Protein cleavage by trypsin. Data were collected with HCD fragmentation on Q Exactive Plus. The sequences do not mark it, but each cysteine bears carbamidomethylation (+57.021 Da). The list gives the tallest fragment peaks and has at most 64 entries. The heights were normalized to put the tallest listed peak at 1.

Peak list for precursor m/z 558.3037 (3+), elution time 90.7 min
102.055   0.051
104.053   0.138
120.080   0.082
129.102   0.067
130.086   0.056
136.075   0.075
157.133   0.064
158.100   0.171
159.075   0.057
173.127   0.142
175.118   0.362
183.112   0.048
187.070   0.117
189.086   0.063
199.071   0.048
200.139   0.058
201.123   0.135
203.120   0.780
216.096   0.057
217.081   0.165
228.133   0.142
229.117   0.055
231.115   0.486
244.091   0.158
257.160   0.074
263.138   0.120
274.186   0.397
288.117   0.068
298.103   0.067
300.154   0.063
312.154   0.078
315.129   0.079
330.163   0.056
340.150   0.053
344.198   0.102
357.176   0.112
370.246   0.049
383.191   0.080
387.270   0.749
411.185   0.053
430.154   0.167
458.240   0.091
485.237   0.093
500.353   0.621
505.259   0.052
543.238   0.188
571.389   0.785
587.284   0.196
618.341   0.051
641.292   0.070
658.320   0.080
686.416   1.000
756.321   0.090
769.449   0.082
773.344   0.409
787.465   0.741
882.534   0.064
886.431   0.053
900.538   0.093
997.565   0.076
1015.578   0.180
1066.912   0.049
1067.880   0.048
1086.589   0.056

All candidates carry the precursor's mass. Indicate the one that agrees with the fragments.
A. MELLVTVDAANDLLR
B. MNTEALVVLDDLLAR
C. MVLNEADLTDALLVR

C.

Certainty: 0.99
Peak labels: y1 175.118 | y2 274.186 | y3 387.270 | y4 500.353 | y5 571.389 | y6 686.416 | y7 787.465 | y8 900.538 | y9 1015.578 | b2 231.115 | b3 344.198 | b4 458.240 | b5 587.284 | b6 658.320 | b7 773.344 | b8 886.431 | y2-NH3 257.160 | y3-NH3 370.246 | y7-H2O 769.449 | y8-H2O 882.534 | y9-H2O 997.565 | b6-NH3 641.292 | b7-NH3 756.321 | a2 203.120 | int(AD-CO) 159.075 | int(AD) 187.070 | int(TD-CO) 189.086 | int(TD-H2O) 199.071 | int(LN-CO) 200.139 | int(DL-CO) 201.123 | int(NE-CO) 216.096 | int(TD) 217.081 | int(LN) 228.133 | int(DL) 229.117 | int(NE) 244.091 | int(TDA) 288.117 | int(ADL) 300.154 | int(DLT-H2O) 312.154 | int(NEA) 315.129 | int(DLT) 330.163 | int(LNE) 357.176 | int(NEAD) 430.154 | imm. E 102.055 | imm. M 104.053